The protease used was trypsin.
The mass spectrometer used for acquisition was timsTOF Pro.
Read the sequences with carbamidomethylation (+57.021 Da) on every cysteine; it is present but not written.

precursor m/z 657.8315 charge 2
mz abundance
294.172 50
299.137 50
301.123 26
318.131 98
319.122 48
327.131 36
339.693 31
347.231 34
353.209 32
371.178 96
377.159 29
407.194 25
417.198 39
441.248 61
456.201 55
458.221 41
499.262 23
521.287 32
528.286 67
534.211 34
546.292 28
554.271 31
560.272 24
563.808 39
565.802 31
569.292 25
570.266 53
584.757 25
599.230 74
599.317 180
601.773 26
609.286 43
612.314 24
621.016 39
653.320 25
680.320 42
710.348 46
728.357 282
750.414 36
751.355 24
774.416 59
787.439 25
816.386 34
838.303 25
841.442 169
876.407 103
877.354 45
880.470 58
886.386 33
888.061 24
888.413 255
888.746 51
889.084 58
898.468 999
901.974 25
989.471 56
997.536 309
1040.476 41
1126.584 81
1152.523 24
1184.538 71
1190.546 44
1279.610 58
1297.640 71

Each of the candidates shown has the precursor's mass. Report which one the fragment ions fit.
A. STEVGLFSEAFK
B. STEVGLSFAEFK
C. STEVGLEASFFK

C, sequence STEVGLEASFFK. Counting the matched b and y ions gives 8 for A, 8 for B and 11 for C.

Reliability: very high
Fragment assignments: b3 at 318.13 | b4 at 417.20 | y3 at 441.25 | b5-H2O at 456.20 | y9^2 at 499.26 | y4 at 528.29 | b6-H2O at 569.29 | y5 at 599.32 | y6-H2O at 710.35 | y6 at 728.36 | y7 at 841.44 | y8-H2O at 880.47 | y8 at 898.47 | y9 at 997.54 | y10 at 1126.58